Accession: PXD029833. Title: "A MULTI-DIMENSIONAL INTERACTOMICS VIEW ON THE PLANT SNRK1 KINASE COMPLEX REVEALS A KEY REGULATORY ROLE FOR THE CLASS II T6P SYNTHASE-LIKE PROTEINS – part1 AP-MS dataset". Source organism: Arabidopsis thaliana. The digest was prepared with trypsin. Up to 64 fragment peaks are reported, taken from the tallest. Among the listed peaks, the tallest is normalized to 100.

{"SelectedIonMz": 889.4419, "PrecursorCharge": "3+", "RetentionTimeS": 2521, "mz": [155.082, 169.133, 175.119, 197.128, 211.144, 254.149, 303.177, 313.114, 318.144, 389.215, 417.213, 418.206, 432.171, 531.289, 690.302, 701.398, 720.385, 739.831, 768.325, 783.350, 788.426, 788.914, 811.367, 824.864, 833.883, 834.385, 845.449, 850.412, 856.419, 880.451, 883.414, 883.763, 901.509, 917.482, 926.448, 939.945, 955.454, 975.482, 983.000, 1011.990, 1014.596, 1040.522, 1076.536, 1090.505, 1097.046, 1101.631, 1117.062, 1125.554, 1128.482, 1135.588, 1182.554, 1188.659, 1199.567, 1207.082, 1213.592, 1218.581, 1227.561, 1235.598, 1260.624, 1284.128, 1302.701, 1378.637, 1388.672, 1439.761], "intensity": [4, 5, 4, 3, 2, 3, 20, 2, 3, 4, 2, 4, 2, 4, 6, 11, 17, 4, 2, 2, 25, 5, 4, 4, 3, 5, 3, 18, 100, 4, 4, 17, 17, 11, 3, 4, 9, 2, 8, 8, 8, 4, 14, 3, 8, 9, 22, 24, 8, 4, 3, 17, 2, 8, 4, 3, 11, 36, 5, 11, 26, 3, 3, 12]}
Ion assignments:
mz,ion
175.119,y1
303.177,y3
418.206,y4
531.289,y5
701.398,y7
788.426,y8
901.509,y9
1014.596,y10
1101.631,y11
1188.659,y12
1302.701,y13
1439.761,y14
720.385,y14 2+
788.914,y15 2+
845.449,y16 2+
917.482,y18 2+
983.000,y19 2+
1097.046,y21 2+
1125.554,y22 2+
1207.082,y23 2+
1235.598,y24 2+
1284.128,y25 2+
856.419,y25 3+
197.128,b2
254.149,b3
417.213,b4
1090.505,b11
1227.561,b12
739.831,b14 2+
783.350,b15 2+
883.414,b17 2+
939.945,b18 2+
880.451,y17-NH3 2+
169.133,a2
1199.567,a12
883.763,precursor-NH3 3+
155.082,PG internal
318.144,PGY internal
Top hit: VPGYGNNMGSLHHNSSLLSGIIDAGR (99%)
Formula: C113H180N36O37S | Monoisotopic mass: 2665.3031 Da | Matched intensity: 76% | Bonds covered: 21 of 25 | Precursor neutral mass: 2665.304 Da